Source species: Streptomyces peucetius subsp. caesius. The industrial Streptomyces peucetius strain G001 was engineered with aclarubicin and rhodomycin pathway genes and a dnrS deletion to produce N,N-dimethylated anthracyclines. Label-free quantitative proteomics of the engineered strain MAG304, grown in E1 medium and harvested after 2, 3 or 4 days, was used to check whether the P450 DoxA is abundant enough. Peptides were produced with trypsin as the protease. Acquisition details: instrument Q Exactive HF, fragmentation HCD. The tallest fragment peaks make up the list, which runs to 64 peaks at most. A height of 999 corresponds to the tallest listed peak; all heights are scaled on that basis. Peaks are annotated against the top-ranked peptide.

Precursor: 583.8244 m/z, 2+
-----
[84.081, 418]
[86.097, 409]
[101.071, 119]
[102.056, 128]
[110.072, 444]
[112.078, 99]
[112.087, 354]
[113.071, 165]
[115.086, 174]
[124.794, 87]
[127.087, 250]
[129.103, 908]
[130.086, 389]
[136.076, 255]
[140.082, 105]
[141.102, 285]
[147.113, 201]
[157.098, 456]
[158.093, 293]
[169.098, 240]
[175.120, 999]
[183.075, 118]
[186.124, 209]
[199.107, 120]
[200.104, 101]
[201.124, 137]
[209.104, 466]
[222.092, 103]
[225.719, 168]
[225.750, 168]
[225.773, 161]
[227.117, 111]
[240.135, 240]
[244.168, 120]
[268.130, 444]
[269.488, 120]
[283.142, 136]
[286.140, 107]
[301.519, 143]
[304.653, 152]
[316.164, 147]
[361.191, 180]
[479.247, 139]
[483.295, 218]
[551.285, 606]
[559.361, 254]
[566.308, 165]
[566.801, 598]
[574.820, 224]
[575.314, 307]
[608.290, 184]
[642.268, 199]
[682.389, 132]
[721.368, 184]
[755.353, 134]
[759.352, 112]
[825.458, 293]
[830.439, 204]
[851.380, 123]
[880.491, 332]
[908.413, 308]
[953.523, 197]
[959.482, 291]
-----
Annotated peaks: 175.120 is y1 +R | 559.361 is y5 | 825.458 is y7 +HE | 953.523 is y8 +Q | 479.247 is b3 +(cam)-RQH | 608.290 is b4 +E | 304.653 is b4²⁺ | 721.368 is b5 +L | 361.191 is b5²⁺ | 158.093 is y1-NH3 | 316.164 is y3-NH3 | 574.820 is precursor-H2O²⁺ | 575.314 is precursor-NH3²⁺ | 86.097 is imm(L/I) | 101.071 is imm(Q) | 102.056 is imm(E) | 110.072 is imm(H) | 112.087 is imm(R-NH3)
Top hit: (cam)-RQHELLSAR
Reliability: moderate